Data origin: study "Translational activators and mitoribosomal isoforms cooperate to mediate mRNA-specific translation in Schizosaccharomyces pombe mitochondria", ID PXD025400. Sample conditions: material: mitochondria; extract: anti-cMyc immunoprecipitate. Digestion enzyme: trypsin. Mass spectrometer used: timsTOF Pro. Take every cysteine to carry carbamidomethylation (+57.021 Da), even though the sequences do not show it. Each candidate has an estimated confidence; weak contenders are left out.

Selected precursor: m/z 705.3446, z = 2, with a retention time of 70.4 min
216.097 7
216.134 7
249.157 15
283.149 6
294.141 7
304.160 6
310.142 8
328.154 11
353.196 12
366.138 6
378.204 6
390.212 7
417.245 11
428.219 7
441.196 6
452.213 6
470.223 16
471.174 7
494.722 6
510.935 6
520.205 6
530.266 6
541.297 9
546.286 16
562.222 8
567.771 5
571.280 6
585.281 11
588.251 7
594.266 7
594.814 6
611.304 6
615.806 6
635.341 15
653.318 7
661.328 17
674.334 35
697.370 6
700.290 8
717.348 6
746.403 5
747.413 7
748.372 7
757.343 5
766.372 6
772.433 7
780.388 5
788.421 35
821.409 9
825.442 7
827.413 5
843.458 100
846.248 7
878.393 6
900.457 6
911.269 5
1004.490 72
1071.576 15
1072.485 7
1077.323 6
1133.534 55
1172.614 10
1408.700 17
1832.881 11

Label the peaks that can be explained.
304.160 y2, 417.245 y3, 546.286 y4, 788.421 y6, 1004.490 y8, 1133.534 y9, 717.348 b6-H2O, 249.157 a2, 378.204 a3

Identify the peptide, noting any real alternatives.
YIESELEELER
Assignment confidence: confident
Next best: -